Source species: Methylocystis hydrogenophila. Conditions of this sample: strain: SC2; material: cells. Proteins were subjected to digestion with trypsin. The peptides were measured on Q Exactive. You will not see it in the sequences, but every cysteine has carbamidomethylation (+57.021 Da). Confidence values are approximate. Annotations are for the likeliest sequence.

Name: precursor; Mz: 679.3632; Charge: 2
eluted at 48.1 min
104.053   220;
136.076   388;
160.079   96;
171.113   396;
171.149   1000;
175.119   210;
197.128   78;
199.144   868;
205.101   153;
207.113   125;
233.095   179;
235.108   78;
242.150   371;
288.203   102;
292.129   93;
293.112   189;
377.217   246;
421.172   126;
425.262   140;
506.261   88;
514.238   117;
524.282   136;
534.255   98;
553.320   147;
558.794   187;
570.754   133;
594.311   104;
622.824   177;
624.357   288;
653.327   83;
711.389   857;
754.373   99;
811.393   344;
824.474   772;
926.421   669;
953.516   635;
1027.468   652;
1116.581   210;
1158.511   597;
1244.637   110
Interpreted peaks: {"136.076": "imm Y", "171.113": "b2", "175.119": "y1", "207.113": "internal AY-CO", "235.108": "internal AY", "242.150": "b3", "288.203": "y2", "292.129": "internal GAY", "293.112": "internal YE", "421.172": "internal GAYE", "425.262": "y3", "506.261": "a5", "534.255": "b5", "553.320": "y4", "558.794": "y9^2+", "594.311": "y10^2+", "622.824": "y11^2+", "624.357": "y5", "711.389": "y6", "824.474": "y7", "953.516": "y8", "1116.581": "y9", "1244.637": "y11"}
Best candidate: LGAYEISAQHLR [weak, 50%] / LGAYELSAQHLR [weak, 50%]
I/L variants: identical fragment masses.
Probable co-eluting peptide: VVMTDGTEFTTR (2+, m/z 678.82): b2 199.144, y3 377.217, y4 524.282, y5 653.327, y6 754.373, y7 811.393, y8 926.421, y9 1027.468, y10 1158.511